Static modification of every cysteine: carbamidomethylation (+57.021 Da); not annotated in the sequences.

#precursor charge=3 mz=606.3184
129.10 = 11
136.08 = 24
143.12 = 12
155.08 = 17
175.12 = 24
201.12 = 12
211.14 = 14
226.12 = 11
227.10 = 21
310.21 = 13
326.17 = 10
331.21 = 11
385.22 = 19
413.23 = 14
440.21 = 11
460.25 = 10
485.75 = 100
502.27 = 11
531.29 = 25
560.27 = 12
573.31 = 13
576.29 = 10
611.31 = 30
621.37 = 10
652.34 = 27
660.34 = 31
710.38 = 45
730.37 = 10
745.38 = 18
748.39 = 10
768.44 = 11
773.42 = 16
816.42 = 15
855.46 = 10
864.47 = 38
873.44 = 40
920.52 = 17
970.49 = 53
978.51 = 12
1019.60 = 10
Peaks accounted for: 136.08 = imm(Y) | 155.08 = int PG | 175.12 = y1+ | 226.12 = int PGA | 331.21 = y3+ | 440.21 = int PGAS(+27.99)V | 460.25 = y4+ | 485.75 = y10++ | 531.29 = y5+ | 560.27 = b5-H2O+ | 730.37 = b7-H2O+ | 745.38 = y7+ | 748.39 = b7+ | 816.42 = y8+ | 873.44 = y9+ | 970.49 = y10+
Sequence: ETYLALGVPGAS(+27.99)VAEGVR - 85%
PTMs: formylation on S12
Theoretical neutral mass: 1815.9367 Da
Mass error: -1.8 ppm
Explained intensity: 49%
Order not fixed by the main ion series: E1-G7, S12-V13, G16-V17

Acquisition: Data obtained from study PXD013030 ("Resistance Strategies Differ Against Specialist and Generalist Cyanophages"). The peptides come from proteins digested with trypsin. Instrument and fragmentation method: Q Exactive, HCD.